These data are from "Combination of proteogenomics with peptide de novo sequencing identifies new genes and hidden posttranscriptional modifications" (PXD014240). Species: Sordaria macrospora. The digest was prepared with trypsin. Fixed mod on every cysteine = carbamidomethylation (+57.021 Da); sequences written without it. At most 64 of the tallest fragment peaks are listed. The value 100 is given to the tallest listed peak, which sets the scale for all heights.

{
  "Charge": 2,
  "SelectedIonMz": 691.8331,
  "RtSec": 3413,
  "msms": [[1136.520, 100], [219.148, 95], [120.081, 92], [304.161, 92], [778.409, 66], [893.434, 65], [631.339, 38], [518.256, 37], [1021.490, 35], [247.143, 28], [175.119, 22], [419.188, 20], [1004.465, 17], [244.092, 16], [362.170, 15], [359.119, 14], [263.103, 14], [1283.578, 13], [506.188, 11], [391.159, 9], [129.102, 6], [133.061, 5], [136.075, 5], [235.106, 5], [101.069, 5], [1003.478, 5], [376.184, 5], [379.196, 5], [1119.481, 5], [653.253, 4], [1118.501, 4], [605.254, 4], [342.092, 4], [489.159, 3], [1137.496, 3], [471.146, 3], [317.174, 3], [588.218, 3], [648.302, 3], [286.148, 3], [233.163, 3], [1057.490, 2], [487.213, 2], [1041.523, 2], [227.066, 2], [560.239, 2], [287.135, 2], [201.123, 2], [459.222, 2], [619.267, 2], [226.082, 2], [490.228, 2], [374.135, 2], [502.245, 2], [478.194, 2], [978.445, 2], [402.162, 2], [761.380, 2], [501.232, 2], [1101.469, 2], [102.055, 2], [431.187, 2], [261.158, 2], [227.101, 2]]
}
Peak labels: y1 +R 175.119; y2 +E 304.161; y3 +D 419.188; y4 +V 518.256; y5 +I 631.339; y6 +F 778.409; y7 +D 893.434; y8 +Q 1021.490; y9 +N[Deamidated] 1136.520; y10 +F 1283.578; b2 +VF 247.143; b3 +N[Deamidated] 362.170; b4 +Q 490.228; b5 +D 605.254; y2-H2O 286.148; y2-NH3 287.135; y3-NH3 402.162; y4-NH3 501.232; y6-NH3 761.380; y8-H2O 1003.478; y8-NH3 1004.465; y8-H2O++ 502.245; y9-H2O 1118.501; a2 219.148; int(FI-CO) 233.163; int(FN[Deamidated]-CO) 235.106; int(N[Deamidated]Q) 244.092; int(FI) 261.158; int(FN[Deamidated]) 263.103; int(N[Deamidated]QD) 359.119; int(DFI) 376.184; int(FN[Deamidated]Q) 391.159; int(FN[Deamidated]QD) 506.188; E immonium 102.055; F immonium 120.081
Assignment: VFN[Deamidated]QDFIVDER, probability 99%
Mass error: +0.2 ppm; Share of listed intensity explained: 91%; Bond coverage: 10 of 10; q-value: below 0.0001; Protein: Mitogen-activated protein kinase (mak1, A0A8S8ZXR9); Location: 12-22; Protein's organism: Sordaria macrospora; Precursor neutral mass: 1381.652 Da; Order taken from the database: none